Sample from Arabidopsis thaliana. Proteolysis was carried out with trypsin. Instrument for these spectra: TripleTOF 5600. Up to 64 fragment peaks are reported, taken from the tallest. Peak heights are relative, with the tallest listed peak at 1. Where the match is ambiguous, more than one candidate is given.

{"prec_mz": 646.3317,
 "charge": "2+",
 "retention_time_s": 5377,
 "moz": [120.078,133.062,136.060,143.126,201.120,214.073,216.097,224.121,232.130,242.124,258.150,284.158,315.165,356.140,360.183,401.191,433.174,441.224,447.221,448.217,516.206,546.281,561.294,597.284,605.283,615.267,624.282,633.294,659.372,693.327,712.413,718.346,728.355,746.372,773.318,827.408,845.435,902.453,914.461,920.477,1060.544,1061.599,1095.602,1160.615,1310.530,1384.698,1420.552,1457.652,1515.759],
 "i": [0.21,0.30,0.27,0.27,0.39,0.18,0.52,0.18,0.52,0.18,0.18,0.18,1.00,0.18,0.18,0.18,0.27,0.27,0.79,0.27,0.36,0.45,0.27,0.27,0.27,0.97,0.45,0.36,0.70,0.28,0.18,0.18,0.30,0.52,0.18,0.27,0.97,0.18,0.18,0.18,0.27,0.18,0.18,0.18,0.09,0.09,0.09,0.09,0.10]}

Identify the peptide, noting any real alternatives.
DLGM(+15.99)TVLVSQVN (99%)

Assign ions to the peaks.
133.062: y1 | 201.120: a2 | 216.097: internal SQ | 232.130: y2 | 258.150: a3 | 315.165: internal VSQ | 360.183: y3 | 433.174: b4 | 447.221: y4 | 516.206: b5-H2O | 546.281: y5 | 633.294: b6 | 659.372: y6 | 728.355: b7-H2O | 746.372: b7 | 845.435: b8 | 914.461: b9-H2O | 1060.544: b10 | 1095.602: b11-CH4SO

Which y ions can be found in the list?
y1, y2, y3, y4, y5 and y6.